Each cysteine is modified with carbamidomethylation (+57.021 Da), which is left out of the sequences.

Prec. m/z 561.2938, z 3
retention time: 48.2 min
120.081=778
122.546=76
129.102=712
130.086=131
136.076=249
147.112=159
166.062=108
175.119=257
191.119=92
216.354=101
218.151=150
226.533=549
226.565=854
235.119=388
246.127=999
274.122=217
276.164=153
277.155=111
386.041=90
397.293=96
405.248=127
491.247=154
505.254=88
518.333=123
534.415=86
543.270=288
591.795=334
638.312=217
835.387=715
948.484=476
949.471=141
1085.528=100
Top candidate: CIILPHIGSATNETR, probability 99%
Modifications: only the fixed ones
Precursor mass error: -1.3 ppm
Share of listed intensity explained: 39%
From protein: Glyoxylate reductase (FOMPIDRAFT_48306, S8DSH8)
Annotated peaks: 175.119 (y1); 246.127 (a2); 274.122 (b2); 276.164 (y2); 543.270 (y10(2+)); 591.795 (y11(2+)); 835.387 (y8); 948.484 (y9); 1085.528 (y10)

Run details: The sample under study is from Fomitopsis pinicola. The sample was digested using trypsin. The experiment used Orbitrap Exploris 480 as its mass spectrometer.